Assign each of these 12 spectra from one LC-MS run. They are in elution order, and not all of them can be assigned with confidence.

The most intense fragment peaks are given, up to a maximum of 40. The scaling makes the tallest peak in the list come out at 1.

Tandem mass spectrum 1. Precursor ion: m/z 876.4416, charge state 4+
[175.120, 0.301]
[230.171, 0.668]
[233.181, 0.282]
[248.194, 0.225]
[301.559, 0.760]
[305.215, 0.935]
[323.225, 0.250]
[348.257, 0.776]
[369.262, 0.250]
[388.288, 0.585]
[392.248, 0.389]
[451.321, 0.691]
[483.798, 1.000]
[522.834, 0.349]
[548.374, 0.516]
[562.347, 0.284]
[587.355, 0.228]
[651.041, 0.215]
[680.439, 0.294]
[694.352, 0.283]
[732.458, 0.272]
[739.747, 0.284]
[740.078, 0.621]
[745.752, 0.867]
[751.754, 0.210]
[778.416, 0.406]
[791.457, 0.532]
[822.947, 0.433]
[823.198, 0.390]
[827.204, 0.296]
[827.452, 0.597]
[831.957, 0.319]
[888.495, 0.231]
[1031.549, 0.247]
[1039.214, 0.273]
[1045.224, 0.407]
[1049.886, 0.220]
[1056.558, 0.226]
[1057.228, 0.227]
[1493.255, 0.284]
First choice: [+304.2071]-SGS[+79.9663]NK[+304.2071]SSYEGHPLS[+79.9663]EERRPSPK[+304.2071] with an M+1 precursor, probability 30% / [+304.2071]-SGSNK[+304.2071]SS[+79.9663]YEGHPLS[+79.9663]EERRPSPK[+304.2071] with an M+1 precursor, probability 20% / [+304.2071]-SGSNK[+304.2071]S[+79.9663]SYEGHPLS[+79.9663]EERRPSPK[+304.2071] with an M+1 precursor, probability 20% / [+304.2071]-SGSNK[+304.2071]SSY[+79.9663]EGHPLS[+79.9663]EERRPSPK[+304.2071] with an M+1 precursor, probability 10%
Marked peaks, assuming the first: 305.215 is whole tag, 392.248 is b1, 451.321 is y1, 522.834 is y6²⁺, 548.374 is y2, 587.355 is y7²⁺, 732.458 is y4, 791.457 is y11-H3PO4²⁺, 888.495 is y13-H3PO4²⁺

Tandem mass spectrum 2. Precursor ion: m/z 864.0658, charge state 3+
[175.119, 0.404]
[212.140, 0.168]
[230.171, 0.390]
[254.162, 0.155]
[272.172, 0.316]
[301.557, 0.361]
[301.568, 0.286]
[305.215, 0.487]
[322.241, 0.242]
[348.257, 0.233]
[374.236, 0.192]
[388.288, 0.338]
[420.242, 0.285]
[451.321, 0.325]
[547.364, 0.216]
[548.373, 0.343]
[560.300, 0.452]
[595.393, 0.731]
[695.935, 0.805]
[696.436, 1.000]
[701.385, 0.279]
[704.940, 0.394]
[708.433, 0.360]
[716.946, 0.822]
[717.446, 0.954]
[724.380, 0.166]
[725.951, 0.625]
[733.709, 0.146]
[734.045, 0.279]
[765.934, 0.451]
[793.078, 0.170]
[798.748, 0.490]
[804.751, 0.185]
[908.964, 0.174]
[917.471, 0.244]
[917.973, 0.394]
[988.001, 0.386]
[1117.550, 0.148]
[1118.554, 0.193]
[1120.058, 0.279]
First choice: [+304.2071]-DAS[+79.9663]PGRGS[+79.9663]HSQSSSPGALTLGR with an M+1 precursor, probability 15% / [+304.2071]-DAS[+79.9663]PGRGSHS[+79.9663]QSSSPGALTLGR with an M+1 precursor, probability 10% / [+304.2071]-DAS[+79.9663]PGRGSHSQSSS[+79.9663]PGALTLGR with an M+1 precursor, probability 10% / [+304.2071]-DAS[+79.9663]PGRGSHSQSS[+79.9663]SPGALTLGR with an M+1 precursor, probability 5%
Marked peaks, assuming the first: 175.119 is y1, 305.215 is whole tag, 420.242 is b1, 560.300 is b3-H3PO4, 917.471 is y19-H3PO4²⁺, 917.973 is y19-H3PO4²⁺ isotope

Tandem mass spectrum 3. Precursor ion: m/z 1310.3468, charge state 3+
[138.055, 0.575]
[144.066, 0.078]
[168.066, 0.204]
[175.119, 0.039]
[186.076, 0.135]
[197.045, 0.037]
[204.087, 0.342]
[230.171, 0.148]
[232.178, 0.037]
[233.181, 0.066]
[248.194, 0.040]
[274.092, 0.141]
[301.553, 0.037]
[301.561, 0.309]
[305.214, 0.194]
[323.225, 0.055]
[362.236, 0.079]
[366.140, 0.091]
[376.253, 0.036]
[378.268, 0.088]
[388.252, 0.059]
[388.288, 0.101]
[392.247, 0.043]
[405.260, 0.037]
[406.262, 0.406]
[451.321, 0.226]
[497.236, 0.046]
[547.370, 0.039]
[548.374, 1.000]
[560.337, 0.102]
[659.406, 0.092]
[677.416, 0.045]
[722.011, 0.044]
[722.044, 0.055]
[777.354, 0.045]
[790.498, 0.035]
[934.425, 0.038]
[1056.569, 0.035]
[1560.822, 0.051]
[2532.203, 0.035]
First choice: [+304.2071]-TPGPPSSQGS[+79.9663]PVDTQPAAQK[+304.2071]DSSQTLEPK[+304.2071] with an M+1 precursor, probability 45% / [+304.2071]-TPGPPSSQGSPVDTQPAAQK[+304.2071]DSS[+79.9663]QTLEPK[+304.2071] with an M+1 precursor, probability 15% / [+304.2071]-TPGPPSSQGSPVDTQPAAQK[+304.2071]DS[+79.9663]SQTLEPK[+304.2071] with an M+1 precursor, probability 15% / [+304.2071]-TPGPPSSQGSPVDTQPAAQK[+304.2071]DSSQT[+79.9663]LEPK[+304.2071] with an M+1 precursor, probability 10%
Marked peaks, assuming the first: 305.214 is whole tag, 378.268 is a1, 406.262 is b1, 451.321 is y1, 497.236 is int(PPSSQ), 548.374 is y2, 560.337 is b3, 659.406 is y3-H2O, 677.416 is y3, 790.498 is y4, 1056.569 is b8

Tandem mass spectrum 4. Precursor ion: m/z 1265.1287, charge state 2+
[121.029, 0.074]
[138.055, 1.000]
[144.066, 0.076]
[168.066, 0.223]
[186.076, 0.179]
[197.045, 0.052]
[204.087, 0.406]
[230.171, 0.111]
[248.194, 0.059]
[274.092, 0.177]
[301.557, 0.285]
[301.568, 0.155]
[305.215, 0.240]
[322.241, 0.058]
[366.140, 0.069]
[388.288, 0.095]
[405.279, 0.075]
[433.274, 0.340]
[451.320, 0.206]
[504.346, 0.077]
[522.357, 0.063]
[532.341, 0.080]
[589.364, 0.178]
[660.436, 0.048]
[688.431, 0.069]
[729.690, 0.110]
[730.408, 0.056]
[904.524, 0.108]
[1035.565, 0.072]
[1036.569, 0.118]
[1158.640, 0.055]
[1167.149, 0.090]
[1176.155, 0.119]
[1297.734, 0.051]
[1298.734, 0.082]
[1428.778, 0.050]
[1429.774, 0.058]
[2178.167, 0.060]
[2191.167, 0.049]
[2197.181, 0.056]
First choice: [+304.2071]-QVGVFS[+79.9663]PARS[+79.9663]PGTEEAK[+304.2071] with an M+1 precursor, probability 98%
Marked peaks: 305.215 is whole tag, 405.279 is a1, 433.274 is b1, 451.320 is y1, 504.346 is a2, 522.357 is y2, 532.341 is b2, 589.364 is b3, 660.436 is a4, 688.431 is b4, 904.524 is b6-H3PO4, 1035.565 is y7, 1036.569 is y7 isotope, 1428.778 is y11-H3PO4, 1429.774 is y11-H3PO4 isotope

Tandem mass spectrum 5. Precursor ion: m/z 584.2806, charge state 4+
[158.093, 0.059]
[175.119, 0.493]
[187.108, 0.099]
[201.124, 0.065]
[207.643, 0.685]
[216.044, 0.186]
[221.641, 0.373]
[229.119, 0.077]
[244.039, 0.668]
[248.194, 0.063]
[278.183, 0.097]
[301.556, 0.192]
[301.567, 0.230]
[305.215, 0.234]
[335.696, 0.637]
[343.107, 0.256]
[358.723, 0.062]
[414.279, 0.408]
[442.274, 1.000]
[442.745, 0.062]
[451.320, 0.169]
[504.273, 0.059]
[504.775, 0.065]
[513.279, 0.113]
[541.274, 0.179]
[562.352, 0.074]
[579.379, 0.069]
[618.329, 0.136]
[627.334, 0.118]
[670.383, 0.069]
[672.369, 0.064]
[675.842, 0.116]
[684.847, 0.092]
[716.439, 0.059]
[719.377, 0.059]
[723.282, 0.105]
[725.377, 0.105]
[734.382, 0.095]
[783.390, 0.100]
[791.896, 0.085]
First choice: [+304.2071]-HLDVDLDRQS[+79.9663]LS[+79.9663]SIDR with an M+1 precursor, probability 20% / [+304.2071]-HLDVDLDRQS[+79.9663]LSS[+79.9663]IDR with an M+1 precursor, probability 15%
Marked peaks, assuming the first: 158.093 is y1-NH3, 175.119 is y1, 201.124 is int(SI), 221.641 is b1²⁺, 229.119 is int(LD), 278.183 is b2²⁺, 305.215 is whole tag, 335.696 is b3²⁺, 414.279 is a1, 442.274 is b1, 442.745 is b5²⁺, 513.279 is int(LDRQ), 670.383 is b3, 672.369 is y6-H3PO4

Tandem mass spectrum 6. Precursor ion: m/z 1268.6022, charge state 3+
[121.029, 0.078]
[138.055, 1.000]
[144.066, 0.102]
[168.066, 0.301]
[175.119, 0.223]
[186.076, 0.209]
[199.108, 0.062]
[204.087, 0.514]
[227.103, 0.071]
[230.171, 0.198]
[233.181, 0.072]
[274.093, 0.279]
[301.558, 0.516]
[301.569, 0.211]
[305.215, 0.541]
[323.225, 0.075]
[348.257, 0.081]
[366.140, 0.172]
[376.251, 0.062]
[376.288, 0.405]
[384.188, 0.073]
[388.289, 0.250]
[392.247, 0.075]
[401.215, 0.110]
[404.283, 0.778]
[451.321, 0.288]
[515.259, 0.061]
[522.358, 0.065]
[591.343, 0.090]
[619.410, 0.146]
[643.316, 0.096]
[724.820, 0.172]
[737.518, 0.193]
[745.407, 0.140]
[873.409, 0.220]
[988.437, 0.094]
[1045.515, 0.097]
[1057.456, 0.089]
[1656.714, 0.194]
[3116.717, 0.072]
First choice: [+304.2071]-VPEDGENLIESEK[+304.2071]PNTSAES[+79.9663]DTEQNPER with an M+1 precursor, probability 80% / [+304.2071]-VPEDGENLIESEK[+304.2071]PNTS[+79.9663]AESDTEQNPER with an M+1 precursor, probability 5%
Marked peaks, assuming the first: 175.119 is y1, 305.215 is whole tag, 376.288 is a1, 384.188 is y3-NH3, 401.215 is y3, 404.283 is b1, 515.259 is y4, 643.316 is y5, 745.407 is b4, 873.409 is y7, 988.437 is y8, 1045.515 is b7, 1057.456 is y9-H3PO4, 1656.714 is y15-H3PO4

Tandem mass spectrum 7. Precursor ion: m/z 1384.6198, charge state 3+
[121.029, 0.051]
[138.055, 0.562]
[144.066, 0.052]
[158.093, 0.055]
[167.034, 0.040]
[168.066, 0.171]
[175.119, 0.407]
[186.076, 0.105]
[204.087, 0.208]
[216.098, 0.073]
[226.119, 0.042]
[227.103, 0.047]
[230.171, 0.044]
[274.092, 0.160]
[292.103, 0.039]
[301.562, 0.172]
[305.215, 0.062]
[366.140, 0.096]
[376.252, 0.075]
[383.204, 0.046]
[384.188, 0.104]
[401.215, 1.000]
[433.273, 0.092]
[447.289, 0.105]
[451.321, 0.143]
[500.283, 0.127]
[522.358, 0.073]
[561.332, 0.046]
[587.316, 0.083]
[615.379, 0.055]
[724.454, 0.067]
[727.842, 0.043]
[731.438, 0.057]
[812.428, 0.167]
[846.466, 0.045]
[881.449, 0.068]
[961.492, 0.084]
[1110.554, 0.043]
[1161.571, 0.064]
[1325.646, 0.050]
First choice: [+304.2071]-QQGLDDAEQGS[+79.9663]LSDDAASVSQIQSQTQS[+79.9663]PQSVPER with an M+1 precursor, probability 25% / [+304.2071]-QQGLDDAEQGSLS[+79.9663]DDAASVSQIQSQTQS[+79.9663]PQSVPER with an M+1 precursor, probability 20% / [+304.2071]-QQGLDDAEQGSLSDDAAS[+79.9663]VSQIQSQTQS[+79.9663]PQSVPER with an M+1 precursor, probability 20% / [+304.2071]-QQGLDDAEQGSLSDDAASVS[+79.9663]QIQSQTQS[+79.9663]PQSVPER with an M+1 precursor, probability 20%
Marked peaks, assuming the first: 158.093 is y1-NH3, 175.119 is y1, 216.098 is int(SQ), 226.119 is int(PQ), 227.103 is int(PE), 305.215 is whole tag, 383.204 is y3-H2O, 384.188 is y3-NH3, 401.215 is y3, 433.273 is b1, 500.283 is y4, 561.332 is b2, 587.316 is y5, 731.438 is b4, 812.428 is y7, 846.466 is b5, 881.449 is y8-H3PO4, 961.492 is b6, 1110.554 is y10-H3PO4, 1161.571 is b8, 1325.646 is y12-H3PO4

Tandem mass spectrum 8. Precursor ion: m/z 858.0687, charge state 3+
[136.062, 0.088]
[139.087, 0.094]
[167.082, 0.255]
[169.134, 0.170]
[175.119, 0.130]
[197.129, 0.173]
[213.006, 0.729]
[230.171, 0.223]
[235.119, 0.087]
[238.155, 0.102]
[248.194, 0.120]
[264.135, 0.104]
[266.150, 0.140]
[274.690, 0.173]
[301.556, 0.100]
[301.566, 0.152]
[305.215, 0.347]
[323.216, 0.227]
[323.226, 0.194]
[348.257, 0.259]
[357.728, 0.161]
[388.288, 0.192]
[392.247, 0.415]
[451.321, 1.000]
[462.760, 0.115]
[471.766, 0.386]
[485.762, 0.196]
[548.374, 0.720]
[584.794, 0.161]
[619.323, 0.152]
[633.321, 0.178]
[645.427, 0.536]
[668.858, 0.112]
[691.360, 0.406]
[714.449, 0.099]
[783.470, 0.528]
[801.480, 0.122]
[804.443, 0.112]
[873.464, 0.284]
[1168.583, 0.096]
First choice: [+304.2071]-SPSDLS[+79.9663]PES[+79.9663]PVLSS[+79.9663]PPK[+304.2071], probability 95%
Marked peaks: 169.134 is int(PV-CO), 197.129 is int(PV), 274.690 is y2²⁺, 305.215 is whole tag, 323.216 is y3²⁺, 357.728 is y4-H3PO4²⁺, 392.247 is b1, 451.321 is y1, 548.374 is y2, 645.427 is y3, 691.360 is b4, 714.449 is y4-H3PO4, 801.480 is y5-H3PO4, 804.443 is b5, 873.464 is b6-H3PO4

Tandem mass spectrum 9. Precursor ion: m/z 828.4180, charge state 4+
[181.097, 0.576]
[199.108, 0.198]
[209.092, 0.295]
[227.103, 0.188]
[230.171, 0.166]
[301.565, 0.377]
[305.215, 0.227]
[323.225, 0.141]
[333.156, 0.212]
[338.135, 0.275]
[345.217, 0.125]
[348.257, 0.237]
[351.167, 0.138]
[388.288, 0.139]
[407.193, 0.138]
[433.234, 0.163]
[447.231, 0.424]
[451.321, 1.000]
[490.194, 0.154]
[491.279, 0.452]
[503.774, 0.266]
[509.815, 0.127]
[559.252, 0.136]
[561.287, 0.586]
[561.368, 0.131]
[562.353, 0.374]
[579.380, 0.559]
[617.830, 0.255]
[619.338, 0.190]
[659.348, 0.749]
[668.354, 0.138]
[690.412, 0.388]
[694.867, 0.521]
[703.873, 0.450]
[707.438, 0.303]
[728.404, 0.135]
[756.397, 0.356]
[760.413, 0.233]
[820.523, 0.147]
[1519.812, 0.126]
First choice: not identified

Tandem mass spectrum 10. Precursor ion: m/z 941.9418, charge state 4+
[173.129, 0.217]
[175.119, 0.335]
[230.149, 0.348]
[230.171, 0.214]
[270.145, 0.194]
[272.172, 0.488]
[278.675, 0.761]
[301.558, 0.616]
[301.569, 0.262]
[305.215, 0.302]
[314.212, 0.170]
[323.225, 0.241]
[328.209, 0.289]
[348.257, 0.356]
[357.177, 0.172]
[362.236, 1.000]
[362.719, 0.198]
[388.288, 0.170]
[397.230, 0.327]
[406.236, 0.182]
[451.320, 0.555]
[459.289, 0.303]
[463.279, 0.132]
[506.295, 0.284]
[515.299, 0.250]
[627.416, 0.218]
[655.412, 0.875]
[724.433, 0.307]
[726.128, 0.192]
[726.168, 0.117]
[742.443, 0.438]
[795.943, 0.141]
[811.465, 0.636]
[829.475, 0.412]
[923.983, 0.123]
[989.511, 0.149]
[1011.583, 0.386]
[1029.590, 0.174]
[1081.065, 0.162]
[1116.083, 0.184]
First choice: [+304.2071]-GPPVSSLSLASLNTGDS[+79.9663]ES[+79.9663]VHS[+79.9663]GK[+304.2071]RT[+79.9663]PR, probability 10% / [+304.2071]-GPPVSSLSLAS[+79.9663]LNTGDS[+79.9663]ES[+79.9663]VHSGK[+304.2071]RT[+79.9663]PR, probability 10% / [+304.2071]-GPPVSSLSLAS[+79.9663]LNTGDSES[+79.9663]VHS[+79.9663]GK[+304.2071]RT[+79.9663]PR, probability 10% / [+304.2071]-GPPVSSLSLAS[+79.9663]LNTGDS[+79.9663]ESVHS[+79.9663]GK[+304.2071]RT[+79.9663]PR, probability 10%
Marked peaks, assuming the first: 175.119 is y1, 272.172 is y2, 305.215 is whole tag, 362.236 is b1, 459.289 is b2, 627.416 is a4, 655.412 is b4, 724.433 is b5-H2O, 742.443 is b5, 811.465 is b6-H2O, 829.475 is b6, 1011.583 is b8-H2O, 1029.590 is b8

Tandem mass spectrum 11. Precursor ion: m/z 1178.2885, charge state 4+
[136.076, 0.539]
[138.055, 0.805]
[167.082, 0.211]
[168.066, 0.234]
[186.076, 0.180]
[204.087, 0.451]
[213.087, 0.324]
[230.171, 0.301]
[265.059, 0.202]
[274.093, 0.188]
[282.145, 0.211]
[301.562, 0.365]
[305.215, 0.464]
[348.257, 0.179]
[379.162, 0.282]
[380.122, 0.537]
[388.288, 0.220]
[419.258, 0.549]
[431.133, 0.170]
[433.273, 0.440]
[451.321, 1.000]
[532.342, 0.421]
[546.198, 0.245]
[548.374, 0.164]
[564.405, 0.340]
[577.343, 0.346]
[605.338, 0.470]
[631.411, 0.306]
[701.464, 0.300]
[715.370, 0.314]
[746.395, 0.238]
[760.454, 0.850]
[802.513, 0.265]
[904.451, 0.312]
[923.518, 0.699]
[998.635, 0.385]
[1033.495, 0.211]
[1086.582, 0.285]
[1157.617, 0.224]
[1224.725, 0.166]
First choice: [+304.2071]-NWPSDEM[+15.9949]PDFPK[+304.2071]SDDS[+79.9663]K[+304.2071]S[+79.9663]S[+79.9663]S[+79.9663]PEPVTHLK[+304.2071], probability 20% / [+304.2071]-NWPSDEM[+15.9949]PDFPK[+304.2071]S[+79.9663]DDSK[+304.2071]S[+79.9663]S[+79.9663]S[+79.9663]PEPVTHLK[+304.2071], probability 20% / [+304.2071]-NWPSDEM[+15.9949]PDFPK[+304.2071]S[+79.9663]DDS[+79.9663]K[+304.2071]SS[+79.9663]S[+79.9663]PEPVTHLK[+304.2071], probability 20% / [+304.2071]-NWPSDEM[+15.9949]PDFPK[+304.2071]S[+79.9663]DDS[+79.9663]K[+304.2071]S[+79.9663]SS[+79.9663]PEPVTHLK[+304.2071], probability 15%
Marked peaks, assuming the first: 305.215 is whole tag, 419.258 is b1, 451.321 is y1, 564.405 is y2, 577.343 is a2, 605.338 is b2, 701.464 is y3, 802.513 is y4, 904.451 is b5, 998.635 is y6, 1033.495 is b6, 1224.725 is y8

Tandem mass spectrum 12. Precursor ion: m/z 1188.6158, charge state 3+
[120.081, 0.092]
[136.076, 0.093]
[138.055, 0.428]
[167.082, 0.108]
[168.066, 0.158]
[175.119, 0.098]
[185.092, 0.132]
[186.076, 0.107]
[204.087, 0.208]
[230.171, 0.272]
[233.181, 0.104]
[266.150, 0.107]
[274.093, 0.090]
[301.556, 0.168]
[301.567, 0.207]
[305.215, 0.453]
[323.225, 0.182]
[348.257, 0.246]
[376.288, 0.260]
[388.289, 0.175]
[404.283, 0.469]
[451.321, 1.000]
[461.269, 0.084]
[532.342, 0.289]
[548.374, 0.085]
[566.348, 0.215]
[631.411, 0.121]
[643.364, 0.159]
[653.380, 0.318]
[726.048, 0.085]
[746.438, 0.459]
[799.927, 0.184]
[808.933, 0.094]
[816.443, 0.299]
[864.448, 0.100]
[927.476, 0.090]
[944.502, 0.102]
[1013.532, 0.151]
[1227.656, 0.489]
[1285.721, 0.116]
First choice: [+304.2071]-VQVDGSIGRS[+79.9663]PTDEIANLVPSVQYSDK[+304.2071] with an M+1 precursor, probability 65% / [+304.2071]-VQVDGS[+79.9663]IGRSPTDEIANLVPSVQYSDK[+304.2071] with an M+1 precursor, probability 30%
Marked peaks, assuming the first: 136.076 is imm(Y), 167.082 is int(PS-H2O), 185.092 is int(PS), 305.215 is whole tag, 376.288 is a1, 404.283 is b1, 451.321 is y1, 532.342 is b2, 566.348 is y2, 631.411 is b3, 643.364 is b10-H3PO4²⁺, 653.380 is y3, 746.438 is b4, 799.927 is b13-H3PO4²⁺, 816.443 is y4, 864.448 is b14-H3PO4²⁺, 927.476 is y5-NH3, 944.502 is y5, 1013.532 is b17-H3PO4²⁺, 1227.656 is y8, 1285.721 is b10-H3PO4

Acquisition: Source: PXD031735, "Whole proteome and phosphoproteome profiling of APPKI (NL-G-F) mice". Source species: Mus musculus. The sample: material: brain. enzyme=trypsin. Tandem mass spectra were obtained on Q Exactive HF by means of HCD fragmentation.